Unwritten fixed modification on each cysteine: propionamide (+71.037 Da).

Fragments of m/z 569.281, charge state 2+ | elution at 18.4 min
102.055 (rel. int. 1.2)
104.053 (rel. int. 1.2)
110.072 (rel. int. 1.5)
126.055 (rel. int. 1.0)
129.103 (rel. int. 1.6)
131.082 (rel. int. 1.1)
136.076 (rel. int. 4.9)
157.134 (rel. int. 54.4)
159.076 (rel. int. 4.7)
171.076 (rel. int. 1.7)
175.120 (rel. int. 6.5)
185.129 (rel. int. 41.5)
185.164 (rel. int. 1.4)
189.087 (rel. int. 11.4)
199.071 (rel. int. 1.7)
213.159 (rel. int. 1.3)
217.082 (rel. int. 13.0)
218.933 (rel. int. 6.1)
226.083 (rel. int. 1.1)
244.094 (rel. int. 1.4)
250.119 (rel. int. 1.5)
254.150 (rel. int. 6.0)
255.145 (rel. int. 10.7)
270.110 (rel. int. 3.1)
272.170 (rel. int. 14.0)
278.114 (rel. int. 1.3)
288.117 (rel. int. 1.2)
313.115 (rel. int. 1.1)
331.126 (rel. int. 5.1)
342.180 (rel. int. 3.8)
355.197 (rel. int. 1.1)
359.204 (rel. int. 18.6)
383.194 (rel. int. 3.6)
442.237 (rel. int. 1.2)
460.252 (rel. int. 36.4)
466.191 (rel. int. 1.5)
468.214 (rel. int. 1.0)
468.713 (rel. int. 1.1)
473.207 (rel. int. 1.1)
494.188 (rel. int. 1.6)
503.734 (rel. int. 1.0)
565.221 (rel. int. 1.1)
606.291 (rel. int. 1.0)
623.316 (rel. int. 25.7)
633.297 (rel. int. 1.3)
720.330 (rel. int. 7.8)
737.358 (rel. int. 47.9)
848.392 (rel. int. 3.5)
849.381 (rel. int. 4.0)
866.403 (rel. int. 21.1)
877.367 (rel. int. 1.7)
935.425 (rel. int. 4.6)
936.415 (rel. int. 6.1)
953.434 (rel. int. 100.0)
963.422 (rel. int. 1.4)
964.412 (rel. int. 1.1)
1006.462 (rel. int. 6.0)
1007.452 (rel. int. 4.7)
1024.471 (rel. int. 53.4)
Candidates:
#1 IASENYTSPR (firm, 99%)
Modifications: none | Formula: C48H76N14O18 | Measured neutral mass: 1136.547 Da
Marked peaks:
imm E 102.055
internal-AS-CO 131.082
imm Y 136.076
a2 157.134
internal-AS 159.076
internal-TS-H2O 171.076
y1 175.120
b2 185.129
internal-TS 189.087
internal-SE-H2O 199.071
internal-SE 217.082
internal-EN-H2O 226.083
internal-EN 244.094
internal-NY-CO 250.119
b3-H2O 254.150
y2-NH3 255.145
internal-ASE-H2O 270.110
y2 272.170
internal-NY 278.114
internal-ASE 288.117
internal-SEN-H2O 313.115
internal-SEN 331.126
y3-NH3 342.180
y3 359.204
b4-H2O 383.194
y4-H2O 442.237
y4 460.252
internal-NYTS 466.191
y8-H2O++ 468.214
y8-H2O++ 13C 468.713
internal-SENY 494.188
y9-H2O++ 503.734
y5-NH3 606.291
y5 623.316
y6-NH3 720.330
y6 737.358
y7-NH3 849.381
y8-H2O 935.425
y8-NH3 936.415
y8 953.434
y9-H2O 1006.462
y9-NH3 1007.452
y9 1024.471

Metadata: Peptides were generated by digestion with trypsin. For these measurements the instrument was Q Exactive.